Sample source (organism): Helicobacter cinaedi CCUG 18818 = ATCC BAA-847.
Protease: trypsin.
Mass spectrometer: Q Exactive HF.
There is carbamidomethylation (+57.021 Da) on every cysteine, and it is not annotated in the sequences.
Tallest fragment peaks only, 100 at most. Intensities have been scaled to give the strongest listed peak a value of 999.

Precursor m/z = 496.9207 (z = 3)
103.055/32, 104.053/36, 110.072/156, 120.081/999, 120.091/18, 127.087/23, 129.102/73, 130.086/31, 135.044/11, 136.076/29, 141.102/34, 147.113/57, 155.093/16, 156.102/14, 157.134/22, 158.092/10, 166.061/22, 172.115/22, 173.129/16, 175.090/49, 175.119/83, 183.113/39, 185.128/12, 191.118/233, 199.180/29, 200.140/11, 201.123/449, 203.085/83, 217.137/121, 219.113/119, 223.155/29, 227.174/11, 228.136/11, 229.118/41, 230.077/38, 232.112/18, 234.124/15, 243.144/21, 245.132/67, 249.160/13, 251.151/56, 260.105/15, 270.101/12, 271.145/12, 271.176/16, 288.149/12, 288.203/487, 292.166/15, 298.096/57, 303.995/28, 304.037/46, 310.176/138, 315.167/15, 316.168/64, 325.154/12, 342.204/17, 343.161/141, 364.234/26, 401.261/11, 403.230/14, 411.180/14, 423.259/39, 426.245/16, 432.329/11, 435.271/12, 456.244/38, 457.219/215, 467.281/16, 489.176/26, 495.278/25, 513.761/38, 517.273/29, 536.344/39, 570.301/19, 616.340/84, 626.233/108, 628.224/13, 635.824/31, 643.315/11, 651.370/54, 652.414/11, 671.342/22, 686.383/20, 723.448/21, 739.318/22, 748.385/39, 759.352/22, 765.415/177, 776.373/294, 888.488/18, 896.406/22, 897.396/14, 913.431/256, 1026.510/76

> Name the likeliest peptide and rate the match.
FAMLIHCVNDLR, firm, 99%

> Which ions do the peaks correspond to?
y1	175.119
y2	288.203
y3	403.230
y4	517.273
y5	616.340
y6	776.373
y7	913.431
y7++	457.219
y8	1026.510
y8++	513.761
y9++	570.301
y10++	635.824
y11++	671.342
b2	219.113
y1-NH3	158.092
y2-NH3	271.176
y6-NH3	759.352
y7-NH3	896.406
a2	191.118
internal AM-CO	175.090
internal LI-CO	199.180
internal AM	203.085
internal ML-CO	217.137
internal IH-CO	223.155
internal LI	227.174
internal ND	230.077
internal CV-CO	232.112
internal ML	245.132
internal IH	251.151
internal CV	260.105
internal HC-CO	270.101
internal HC	298.096
internal AML	316.168
internal LIH	364.234
internal IHC	411.180
internal CVND	489.176
internal MLIH	495.278
immonium M	104.053
immonium H	110.072
immonium F	120.081
Probable second peptide in the scan: DLNDLIYK/2 at m/z 497.27, with y1 147.113, b2 229.118, y2 310.176, b3 343.161, y3 423.259, y4 536.344, y5 651.370, y6 765.415